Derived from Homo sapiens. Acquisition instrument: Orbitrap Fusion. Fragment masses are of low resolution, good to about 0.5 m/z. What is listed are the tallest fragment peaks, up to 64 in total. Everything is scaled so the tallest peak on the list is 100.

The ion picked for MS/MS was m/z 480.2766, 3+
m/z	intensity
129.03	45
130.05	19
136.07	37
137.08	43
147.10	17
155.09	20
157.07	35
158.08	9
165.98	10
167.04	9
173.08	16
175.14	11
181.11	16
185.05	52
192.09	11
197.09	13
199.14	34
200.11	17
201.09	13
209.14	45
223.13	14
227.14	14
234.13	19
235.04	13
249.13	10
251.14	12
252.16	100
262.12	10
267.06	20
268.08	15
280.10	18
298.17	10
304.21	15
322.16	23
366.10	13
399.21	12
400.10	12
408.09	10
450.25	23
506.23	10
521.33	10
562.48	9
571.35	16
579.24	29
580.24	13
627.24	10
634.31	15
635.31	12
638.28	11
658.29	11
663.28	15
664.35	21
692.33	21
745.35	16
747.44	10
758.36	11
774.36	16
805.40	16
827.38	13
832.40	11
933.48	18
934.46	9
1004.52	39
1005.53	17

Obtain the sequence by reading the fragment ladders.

The neutral mass calculated from the precursor m/z 480.2766 and charge 3+ is 1437.808 Da.

The y series goes from the C-terminus, and its starting value is water plus a proton (19.018):
y? 185.05: +166.03 = residues left unassigned
y? 322.16: +137.11 = H
y? 450.25: +128.09 = K/Q
y? 579.24: +128.99 = E
y? 692.33: +113.09 = L/I
y? 805.40: +113.07 = L/I
y? 933.48: +128.08 = K/Q
y? 1004.52: +71.04 = A
How far from the last y ion to MH+? 434.30 = residues left unassigned

b-ion series, N-terminus onward, starting at 1.007 (a proton):
b2 227.14: +226.13 = a gap that fits E + P, or L/I + L/I (order open)
b3 298.17: +71.03 = A
b5 506.23: +208.06 = a gap that fits A + H (order open)
b6 634.31: +128.08 = K/Q
b7 747.44: +113.13 = L/I

Across the two ladders, b 298.17 to the complement of y 1004.52: 137.13 = H

These steps get as far as [226.13]AHA(K/Q)LLE(K/Q)H[166.03], leaving the gaps open. Read L as L or I.

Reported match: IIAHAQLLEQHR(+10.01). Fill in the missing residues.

226.13: II, 226.168 by calculation
166.03: R(+10.01), 166.109 by calculation
Total: 1437.808 Da calculated, 1437.808 Da from the precursor.

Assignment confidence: high
Annotation:
185.05 y1
199.14 a2
209.14 b2-H2O
227.14 b2
298.17 b3
322.16 y2
450.25 y3
506.23 b5
571.35 y9 2+
579.24 y4
580.24 y4 isotope
634.31 b6
663.28 y11 2+
692.33 y5
747.44 b7
805.40 y6
933.48 y7
934.46 y7 isotope
1004.52 y8
1005.53 y8 isotope